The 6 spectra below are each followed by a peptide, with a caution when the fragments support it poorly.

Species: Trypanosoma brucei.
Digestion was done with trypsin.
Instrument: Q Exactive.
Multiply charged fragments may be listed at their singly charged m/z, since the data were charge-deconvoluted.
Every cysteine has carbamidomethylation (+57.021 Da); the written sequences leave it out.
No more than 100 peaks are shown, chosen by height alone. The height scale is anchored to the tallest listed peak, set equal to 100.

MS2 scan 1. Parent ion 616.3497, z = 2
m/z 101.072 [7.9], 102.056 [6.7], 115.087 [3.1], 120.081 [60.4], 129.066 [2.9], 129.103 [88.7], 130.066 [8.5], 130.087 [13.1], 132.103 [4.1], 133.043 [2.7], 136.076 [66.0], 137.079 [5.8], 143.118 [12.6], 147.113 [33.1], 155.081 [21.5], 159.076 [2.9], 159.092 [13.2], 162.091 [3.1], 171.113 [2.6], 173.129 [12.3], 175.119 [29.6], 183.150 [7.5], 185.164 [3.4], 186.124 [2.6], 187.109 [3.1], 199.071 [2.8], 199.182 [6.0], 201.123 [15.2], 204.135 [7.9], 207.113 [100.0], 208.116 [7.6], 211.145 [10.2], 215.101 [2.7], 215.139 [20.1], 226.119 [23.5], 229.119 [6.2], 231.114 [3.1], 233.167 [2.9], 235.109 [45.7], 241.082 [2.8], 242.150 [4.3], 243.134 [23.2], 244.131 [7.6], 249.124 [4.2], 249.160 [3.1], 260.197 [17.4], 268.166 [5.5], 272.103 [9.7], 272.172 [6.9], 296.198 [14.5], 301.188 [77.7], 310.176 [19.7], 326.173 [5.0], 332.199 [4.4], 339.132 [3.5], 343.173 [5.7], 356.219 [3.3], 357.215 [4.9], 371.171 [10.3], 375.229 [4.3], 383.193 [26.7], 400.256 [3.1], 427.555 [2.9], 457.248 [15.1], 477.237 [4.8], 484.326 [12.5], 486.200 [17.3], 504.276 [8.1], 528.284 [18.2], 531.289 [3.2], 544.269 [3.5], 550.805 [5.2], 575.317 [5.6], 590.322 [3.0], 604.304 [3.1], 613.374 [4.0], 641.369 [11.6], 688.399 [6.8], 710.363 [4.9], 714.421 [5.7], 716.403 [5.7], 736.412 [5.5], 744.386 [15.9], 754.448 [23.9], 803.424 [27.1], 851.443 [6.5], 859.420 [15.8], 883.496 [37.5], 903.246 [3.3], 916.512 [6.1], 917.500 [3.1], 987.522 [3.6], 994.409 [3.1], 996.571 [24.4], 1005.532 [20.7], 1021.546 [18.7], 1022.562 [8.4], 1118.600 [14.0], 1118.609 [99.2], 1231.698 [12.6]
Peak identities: nothing assigned
Best candidate: no confident match

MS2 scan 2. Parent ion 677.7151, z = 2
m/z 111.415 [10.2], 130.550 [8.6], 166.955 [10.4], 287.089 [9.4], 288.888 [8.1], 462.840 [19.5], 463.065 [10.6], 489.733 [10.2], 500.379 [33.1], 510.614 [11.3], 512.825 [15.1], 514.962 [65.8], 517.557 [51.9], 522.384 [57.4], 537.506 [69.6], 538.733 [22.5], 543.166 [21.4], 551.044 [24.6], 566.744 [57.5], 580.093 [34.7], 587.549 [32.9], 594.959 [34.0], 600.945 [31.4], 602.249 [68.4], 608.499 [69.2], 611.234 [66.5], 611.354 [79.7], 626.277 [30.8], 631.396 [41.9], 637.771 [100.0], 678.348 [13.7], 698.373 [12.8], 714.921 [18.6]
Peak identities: nothing assigned
Best candidate: no confident match

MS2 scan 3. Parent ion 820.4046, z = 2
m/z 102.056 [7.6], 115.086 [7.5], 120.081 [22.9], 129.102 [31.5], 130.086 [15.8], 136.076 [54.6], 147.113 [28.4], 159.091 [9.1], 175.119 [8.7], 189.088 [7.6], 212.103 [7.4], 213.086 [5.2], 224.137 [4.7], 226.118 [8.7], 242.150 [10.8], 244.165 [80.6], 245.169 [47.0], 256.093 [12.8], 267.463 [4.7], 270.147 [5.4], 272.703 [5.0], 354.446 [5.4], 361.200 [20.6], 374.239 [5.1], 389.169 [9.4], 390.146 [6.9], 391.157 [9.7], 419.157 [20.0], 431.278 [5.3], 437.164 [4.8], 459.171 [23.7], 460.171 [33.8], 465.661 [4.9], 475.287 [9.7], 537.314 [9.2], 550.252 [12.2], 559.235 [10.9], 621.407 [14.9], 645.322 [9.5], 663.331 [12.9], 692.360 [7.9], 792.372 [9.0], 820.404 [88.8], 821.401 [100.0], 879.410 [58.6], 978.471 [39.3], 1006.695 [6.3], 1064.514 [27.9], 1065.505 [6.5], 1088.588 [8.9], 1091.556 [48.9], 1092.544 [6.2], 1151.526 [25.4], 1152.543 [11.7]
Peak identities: nothing assigned
Best candidate: unassigned

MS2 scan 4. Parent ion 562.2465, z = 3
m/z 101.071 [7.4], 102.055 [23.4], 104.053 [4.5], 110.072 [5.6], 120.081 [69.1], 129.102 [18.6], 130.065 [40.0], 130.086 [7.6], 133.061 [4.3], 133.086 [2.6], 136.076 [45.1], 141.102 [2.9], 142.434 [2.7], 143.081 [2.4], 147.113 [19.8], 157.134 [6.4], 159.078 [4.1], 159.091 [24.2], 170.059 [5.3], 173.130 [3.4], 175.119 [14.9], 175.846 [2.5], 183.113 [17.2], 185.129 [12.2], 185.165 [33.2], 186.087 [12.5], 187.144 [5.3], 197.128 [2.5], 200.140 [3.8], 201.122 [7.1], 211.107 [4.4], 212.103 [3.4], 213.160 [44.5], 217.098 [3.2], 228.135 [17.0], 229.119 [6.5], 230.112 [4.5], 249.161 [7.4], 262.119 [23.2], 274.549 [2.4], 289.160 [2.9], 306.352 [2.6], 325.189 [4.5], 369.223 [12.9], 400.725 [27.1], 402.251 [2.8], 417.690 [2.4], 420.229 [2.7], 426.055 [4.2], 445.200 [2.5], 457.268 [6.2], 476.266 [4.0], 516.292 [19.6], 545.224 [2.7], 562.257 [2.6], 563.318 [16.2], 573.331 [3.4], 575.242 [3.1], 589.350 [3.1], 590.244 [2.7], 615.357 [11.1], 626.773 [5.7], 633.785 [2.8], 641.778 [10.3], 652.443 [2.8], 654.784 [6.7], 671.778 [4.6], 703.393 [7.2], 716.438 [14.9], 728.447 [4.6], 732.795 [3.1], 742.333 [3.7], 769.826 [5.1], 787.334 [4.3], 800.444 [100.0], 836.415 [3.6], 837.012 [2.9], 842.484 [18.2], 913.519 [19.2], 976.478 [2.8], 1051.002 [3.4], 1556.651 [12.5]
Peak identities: nothing assigned
Best candidate: no confident match

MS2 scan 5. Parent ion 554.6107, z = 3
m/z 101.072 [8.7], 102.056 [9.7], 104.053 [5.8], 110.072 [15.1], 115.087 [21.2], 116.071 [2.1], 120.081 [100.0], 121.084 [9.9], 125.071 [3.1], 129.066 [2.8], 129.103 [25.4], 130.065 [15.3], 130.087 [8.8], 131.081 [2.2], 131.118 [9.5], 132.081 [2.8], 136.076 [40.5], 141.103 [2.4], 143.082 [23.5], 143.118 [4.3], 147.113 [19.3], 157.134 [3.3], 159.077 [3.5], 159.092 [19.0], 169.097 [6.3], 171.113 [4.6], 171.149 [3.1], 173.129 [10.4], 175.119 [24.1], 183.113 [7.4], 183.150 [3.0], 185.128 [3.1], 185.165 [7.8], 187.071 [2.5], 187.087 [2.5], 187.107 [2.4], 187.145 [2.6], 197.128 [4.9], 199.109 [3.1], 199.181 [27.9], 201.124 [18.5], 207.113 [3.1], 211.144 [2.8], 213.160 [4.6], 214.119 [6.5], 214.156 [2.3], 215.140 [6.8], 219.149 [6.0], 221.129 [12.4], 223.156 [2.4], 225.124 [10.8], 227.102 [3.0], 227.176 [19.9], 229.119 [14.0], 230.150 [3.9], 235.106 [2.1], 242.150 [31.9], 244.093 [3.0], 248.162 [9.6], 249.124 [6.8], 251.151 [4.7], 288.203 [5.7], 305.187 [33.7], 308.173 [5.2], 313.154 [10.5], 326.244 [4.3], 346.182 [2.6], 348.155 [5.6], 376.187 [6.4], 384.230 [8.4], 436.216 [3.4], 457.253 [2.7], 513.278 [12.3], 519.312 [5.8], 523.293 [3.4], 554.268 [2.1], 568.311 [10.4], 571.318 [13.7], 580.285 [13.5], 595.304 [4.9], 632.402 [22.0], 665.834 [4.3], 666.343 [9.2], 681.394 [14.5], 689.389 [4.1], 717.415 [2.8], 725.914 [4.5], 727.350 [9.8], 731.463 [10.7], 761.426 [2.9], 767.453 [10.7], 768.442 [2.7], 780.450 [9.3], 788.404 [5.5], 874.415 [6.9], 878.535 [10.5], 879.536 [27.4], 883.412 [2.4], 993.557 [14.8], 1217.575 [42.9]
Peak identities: nothing assigned
Best candidate: not identified

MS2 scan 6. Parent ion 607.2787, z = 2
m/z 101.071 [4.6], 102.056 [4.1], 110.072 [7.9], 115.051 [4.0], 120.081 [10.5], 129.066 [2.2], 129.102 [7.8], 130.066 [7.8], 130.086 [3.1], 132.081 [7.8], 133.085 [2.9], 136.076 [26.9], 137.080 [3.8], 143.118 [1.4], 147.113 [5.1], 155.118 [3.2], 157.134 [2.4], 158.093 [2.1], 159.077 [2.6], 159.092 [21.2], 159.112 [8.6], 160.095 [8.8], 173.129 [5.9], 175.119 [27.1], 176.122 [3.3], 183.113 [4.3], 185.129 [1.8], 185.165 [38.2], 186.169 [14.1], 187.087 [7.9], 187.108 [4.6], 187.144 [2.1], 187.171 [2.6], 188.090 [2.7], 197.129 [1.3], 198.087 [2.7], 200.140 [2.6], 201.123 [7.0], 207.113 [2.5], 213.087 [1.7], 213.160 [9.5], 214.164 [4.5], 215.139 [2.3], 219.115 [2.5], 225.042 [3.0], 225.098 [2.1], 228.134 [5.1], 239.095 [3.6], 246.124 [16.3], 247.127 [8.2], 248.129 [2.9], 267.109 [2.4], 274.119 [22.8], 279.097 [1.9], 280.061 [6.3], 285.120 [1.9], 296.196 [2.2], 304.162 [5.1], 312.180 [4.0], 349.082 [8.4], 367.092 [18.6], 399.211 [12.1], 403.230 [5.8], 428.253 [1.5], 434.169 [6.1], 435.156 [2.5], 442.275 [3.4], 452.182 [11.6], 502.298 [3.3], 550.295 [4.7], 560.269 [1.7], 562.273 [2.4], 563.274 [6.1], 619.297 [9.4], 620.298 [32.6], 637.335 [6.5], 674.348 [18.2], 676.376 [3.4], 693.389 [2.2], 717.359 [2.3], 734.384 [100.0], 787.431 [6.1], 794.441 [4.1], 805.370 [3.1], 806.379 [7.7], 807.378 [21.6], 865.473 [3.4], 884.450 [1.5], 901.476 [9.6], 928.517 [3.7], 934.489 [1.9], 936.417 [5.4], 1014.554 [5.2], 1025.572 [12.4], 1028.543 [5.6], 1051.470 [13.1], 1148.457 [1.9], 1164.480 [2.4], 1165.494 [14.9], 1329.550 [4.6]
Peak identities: nothing assigned
Best candidate: no reliable match